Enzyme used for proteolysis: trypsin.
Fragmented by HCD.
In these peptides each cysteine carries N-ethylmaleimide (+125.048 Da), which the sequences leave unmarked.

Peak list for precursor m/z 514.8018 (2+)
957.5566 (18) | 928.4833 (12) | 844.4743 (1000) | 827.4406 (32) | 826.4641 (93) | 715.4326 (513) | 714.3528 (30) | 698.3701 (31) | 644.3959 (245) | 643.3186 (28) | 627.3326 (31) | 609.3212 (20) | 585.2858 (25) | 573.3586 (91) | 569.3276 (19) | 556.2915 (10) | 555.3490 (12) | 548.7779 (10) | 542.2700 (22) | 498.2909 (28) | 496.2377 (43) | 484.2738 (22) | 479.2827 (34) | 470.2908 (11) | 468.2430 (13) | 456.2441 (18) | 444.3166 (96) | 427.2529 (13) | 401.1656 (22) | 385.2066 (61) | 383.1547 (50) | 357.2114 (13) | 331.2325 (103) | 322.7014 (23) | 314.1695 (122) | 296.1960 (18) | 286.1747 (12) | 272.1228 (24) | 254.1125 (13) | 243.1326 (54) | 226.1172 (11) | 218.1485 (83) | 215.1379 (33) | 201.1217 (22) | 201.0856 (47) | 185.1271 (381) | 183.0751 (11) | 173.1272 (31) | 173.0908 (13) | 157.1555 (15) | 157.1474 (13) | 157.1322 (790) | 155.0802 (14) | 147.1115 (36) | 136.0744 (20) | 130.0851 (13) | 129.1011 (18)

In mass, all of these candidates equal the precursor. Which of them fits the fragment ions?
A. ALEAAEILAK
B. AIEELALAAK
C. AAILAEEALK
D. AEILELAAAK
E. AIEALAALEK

Answer: A
Tally of matched b and y ions: 17 for A, 10 for B, 6 for C, 9 for D and 12 for E.

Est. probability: 99%
Assignments: {"129.10": "y1-H2O", "130.09": "y1-NH3", "147.11": "y1", "157.13": "a2", "173.09": "internal EA-CO", "183.08": "internal EA-H2O", "185.13": "b2", "201.09": "internal EA", "201.12": "y2-NH3", "215.14": "internal LE-CO", "218.15": "y2", "243.13": "internal LE", "254.11": "internal EAA-H2O", "272.12": "internal EAA", "286.17": "a3", "314.17": "b3", "322.70": "y6++", "331.23": "y3", "357.21": "a4", "385.21": "b4", "401.17": "internal EAAE", "427.25": "internal AEIL", "444.32": "y4", "456.24": "b5", "479.28": "y9++", "555.35": "y5-H2O", "573.36": "y5", "585.29": "b6", "644.40": "y6", "698.37": "b7", "715.43": "y7", "826.46": "y8-H2O", "827.44": "y8-NH3", "844.47": "y8", "957.56": "y9"}